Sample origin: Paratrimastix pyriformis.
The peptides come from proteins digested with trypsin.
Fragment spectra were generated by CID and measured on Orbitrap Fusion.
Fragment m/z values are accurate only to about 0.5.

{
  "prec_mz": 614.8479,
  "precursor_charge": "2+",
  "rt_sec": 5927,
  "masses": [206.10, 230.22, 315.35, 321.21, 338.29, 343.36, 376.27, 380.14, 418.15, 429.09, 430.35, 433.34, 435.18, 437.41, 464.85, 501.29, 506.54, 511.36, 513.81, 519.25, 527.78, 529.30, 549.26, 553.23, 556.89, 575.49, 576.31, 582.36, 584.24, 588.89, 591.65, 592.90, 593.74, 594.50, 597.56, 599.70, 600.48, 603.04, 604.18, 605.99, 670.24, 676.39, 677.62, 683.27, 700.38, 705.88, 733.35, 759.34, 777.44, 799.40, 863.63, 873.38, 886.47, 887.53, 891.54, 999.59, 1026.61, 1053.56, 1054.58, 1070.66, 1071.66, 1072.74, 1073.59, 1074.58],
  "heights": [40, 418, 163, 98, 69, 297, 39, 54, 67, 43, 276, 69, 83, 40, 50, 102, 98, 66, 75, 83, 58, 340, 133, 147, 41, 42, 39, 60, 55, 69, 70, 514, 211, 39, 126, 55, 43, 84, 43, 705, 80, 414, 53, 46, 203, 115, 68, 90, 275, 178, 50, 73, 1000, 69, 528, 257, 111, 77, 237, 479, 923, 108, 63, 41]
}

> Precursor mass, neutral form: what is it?
1227.681 Da, from (m/z − 1.00728) × 2.

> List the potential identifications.
[TMT6plex]-LSVFTNYR (prob. 99%)

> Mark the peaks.
338.29 [y2 +YR] | 553.23 [y4 +TN] | 700.38 [y5 +F] | 799.40 [y6 +V] | 886.47 [y7 +S] | 343.36 [b1 +[TMT6plex]-L] | 430.35 [b2 +S] | 529.30 [b3 +V] | 676.39 [b4 +F] | 777.44 [b5 +T] | 891.54 [b6 +N] | 1054.58 [b7 +Y] | 321.21 [y2-NH3] | 435.18 [y3-NH3] | 683.27 [y5-NH3] | 511.36 [b3-H2O] | 315.35 [a1] | 501.29 [a3] | 1026.61 [a7] | 605.99 [parent-H2O^2] | 887.53 [y7 13C]

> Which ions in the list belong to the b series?
b1, b2, b3, b4, b5, b6 and b7.